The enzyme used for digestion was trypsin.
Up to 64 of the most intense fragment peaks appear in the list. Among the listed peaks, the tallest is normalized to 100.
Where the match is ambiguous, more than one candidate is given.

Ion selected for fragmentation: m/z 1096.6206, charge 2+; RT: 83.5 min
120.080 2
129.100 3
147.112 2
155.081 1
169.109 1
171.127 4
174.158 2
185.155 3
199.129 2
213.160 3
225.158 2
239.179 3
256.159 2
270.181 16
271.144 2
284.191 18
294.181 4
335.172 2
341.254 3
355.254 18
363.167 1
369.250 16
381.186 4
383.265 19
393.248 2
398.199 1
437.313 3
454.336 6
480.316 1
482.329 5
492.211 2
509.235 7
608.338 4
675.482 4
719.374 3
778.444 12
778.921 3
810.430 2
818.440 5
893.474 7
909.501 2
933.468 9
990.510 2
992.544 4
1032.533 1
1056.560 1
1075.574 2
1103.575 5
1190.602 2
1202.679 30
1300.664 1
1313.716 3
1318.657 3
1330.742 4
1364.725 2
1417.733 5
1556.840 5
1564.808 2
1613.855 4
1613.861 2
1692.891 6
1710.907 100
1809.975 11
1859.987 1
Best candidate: IGLVVPGPEQPLVDGISQVFK (confidence 99%)
Mods: none
Molecular formula: C102H166N24O29
Monoisotopic mass: 2191.2253 Da
Error: +0.6 ppm
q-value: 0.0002
Observed mass: 2191.227 Da
Residues the ladder does not order: I1-V4, P8-E9, P11-L12, G15-I16, S17-Q18
Ion assignments: 147.112: y1+; 294.181: y2+; 393.248: y3+; 608.338: y5+; 778.444: y7+; 893.474: y8+; 992.544: y9+; 1202.679: y11+; 1330.742: y12+; 1556.840: y14+; 778.921: y14++; 1613.855: y15+; 1710.907: y16+; 1809.975: y17+; 383.265: b4+; 482.329: b5+; 1313.716: y12-NH3+; 1692.891: y16-H2O+; 454.336: a5+; 155.081: int PG; 213.160: int LV; 270.181: int GLV; 369.250: int GLVV; 509.235: int PGPEQ; 120.080: immonium F